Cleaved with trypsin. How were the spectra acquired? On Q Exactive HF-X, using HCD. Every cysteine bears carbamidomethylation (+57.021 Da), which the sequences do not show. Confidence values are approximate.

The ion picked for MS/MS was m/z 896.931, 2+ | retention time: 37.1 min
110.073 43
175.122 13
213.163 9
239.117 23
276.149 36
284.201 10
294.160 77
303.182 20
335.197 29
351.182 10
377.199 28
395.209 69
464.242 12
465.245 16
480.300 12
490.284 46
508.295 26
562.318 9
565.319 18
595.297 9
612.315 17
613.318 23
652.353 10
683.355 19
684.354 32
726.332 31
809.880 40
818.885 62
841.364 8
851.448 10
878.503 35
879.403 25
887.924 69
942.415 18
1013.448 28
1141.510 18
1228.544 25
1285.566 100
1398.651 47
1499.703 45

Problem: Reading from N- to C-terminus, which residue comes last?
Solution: Arginine, symbol R.

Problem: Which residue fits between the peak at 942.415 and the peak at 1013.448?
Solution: Observed 71.033, residue mass 71.037, matched to alanine (A).

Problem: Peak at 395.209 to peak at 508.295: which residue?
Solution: The step is 113.086; leucine or isoleucine (L/I) has residue mass 113.084 and matches it.

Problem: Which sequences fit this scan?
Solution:
1. GVHTLGSQATDMYEGAR (99%)

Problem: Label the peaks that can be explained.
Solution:
| m/z | ion |
|---|---|
| 1285.566 | y12+ |
| 294.160 | b3+ |
| 395.209 | b4+ |
| 887.924 | p-H2O++ |
| 818.885 | y15++ |
| 1398.651 | y13+ |
| 490.284 | b5-H2O+ |
| 1499.703 | y14+ |
| 110.073 | imm H |
| 809.880 | y15-H2O++ |
| 276.149 | b3-H2O+ |
| 726.332 | y6+ |
| 377.199 | b4-H2O+ |
| 1013.448 | y9+ |
| 508.295 | b5+ |
| 1228.544 | y11+ |
| 239.117 | int(HT) |
| 303.182 | y3+ |
| 1141.510 | y10+ |
| 942.415 | y8+ |
| 565.319 | b6+ |
| 175.122 | y1+ |
| 480.300 | a5+ |
| 851.448 | b9+ |
| 652.353 | b7+ |
| 595.297 | y5+ |
| 841.364 | y7+ |

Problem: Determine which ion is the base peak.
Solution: m/z: 1285.566 | Ion: y12+ | Description: the last 12 residues (GSQATDMYEGAR), charge 1+

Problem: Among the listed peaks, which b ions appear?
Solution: b3, b4, b5, b6, b7 and b9.